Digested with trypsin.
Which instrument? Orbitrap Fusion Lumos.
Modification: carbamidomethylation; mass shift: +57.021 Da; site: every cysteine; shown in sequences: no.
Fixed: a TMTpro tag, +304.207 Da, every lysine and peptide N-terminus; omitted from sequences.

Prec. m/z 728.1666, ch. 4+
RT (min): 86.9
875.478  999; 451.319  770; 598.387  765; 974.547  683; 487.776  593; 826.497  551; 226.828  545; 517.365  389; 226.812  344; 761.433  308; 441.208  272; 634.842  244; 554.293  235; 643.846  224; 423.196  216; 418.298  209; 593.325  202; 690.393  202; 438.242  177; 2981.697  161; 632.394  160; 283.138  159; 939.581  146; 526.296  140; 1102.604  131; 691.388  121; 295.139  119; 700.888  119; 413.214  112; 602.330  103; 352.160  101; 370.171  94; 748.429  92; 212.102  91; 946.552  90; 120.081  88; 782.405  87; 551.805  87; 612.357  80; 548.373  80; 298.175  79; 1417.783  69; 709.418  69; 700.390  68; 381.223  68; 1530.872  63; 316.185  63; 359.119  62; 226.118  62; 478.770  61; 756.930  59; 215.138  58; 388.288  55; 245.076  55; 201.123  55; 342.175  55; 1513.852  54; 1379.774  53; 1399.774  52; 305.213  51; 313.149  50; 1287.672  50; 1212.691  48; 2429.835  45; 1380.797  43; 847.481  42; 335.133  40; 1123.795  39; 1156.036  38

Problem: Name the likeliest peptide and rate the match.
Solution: LVN(+0.98)ENVQTTLIPAGGSAIVEFK - near certain

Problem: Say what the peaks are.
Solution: b5 at 875.48; y1 at 451.32; y2 at 598.39; b6 at 974.55; y4 at 826.50; b2 at 517.37; b4 at 761.43; PAGGSA internal at 441.21; b1 at 418.30; y11++ at 690.39; b3 at 632.39; PAGG internal at 283.14; y5 at 939.58; b7 at 1102.60; PAGGS internal at 370.17; a6 at 946.55; imm. F at 120.08; TTL-H2O internal at 298.18; b10 at 1417.78; y3-H2O at 709.42; b11 at 1530.87; TTL internal at 316.19; N(+0.98)EN internal at 359.12; PAG internal at 226.12; TL internal at 215.14; N(+0.98)E internal at 245.08; NVQ internal at 342.18; b11-NH3 at 1513.85; y11 at 1379.77; b10-H2O at 1399.77; whole tag at 305.21; b9-NH3 at 1287.67; a5 at 847.48

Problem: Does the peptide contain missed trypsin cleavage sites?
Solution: No, none.